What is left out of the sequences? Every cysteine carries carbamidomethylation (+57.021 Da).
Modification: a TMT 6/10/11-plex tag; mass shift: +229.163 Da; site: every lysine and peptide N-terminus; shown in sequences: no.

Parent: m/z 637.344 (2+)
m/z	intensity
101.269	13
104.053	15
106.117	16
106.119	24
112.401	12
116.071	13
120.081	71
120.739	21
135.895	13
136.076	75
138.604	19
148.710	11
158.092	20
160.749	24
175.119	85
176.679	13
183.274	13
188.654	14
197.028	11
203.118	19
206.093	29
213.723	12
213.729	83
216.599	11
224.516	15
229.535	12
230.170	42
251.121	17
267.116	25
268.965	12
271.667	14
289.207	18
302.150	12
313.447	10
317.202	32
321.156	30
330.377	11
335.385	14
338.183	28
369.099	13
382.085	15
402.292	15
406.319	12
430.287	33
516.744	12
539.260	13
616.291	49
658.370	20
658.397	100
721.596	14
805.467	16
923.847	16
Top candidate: SLLDFMYR (very high)
Elemental formula: C56[13C]4H93N12[15N]O15S
Calculated mass: 1272.6739 Da
Bond coverage: 6 of 7
Source protein: Protein tramtrack, alpha isoform (ttk, P42282)
Location: 84-91
Organism: Drosophila melanogaster
Neutral mass: 1272.673 Da
Ions assigned: immonium M (104.053) | immonium F (120.081) | immonium Y (136.076) | y1-NH3 (158.092) | y1 (175.119) | whole tag (230.170) | a1 (289.207) | b1 (317.202) | y2-NH3 (321.156) | y2 (338.183) | a2 (402.292) | b2 (430.287) | y4 (616.291) | b4 (658.397) | b5 (805.467)

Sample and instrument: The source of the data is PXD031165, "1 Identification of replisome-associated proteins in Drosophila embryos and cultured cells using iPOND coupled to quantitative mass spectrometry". The specimen is from Drosophila melanogaster. Conditions of this sample: material: whole embryos; time: 3-5 h after egg laying (post-MZT); extract: iPOND streptavidin pull-down of EdU-labelled nascent chromatin; multiplexed conditions: EdU pulse and thymidine chase replicates. Cleaved with trypsin. Fragmentation was carried out by HCD.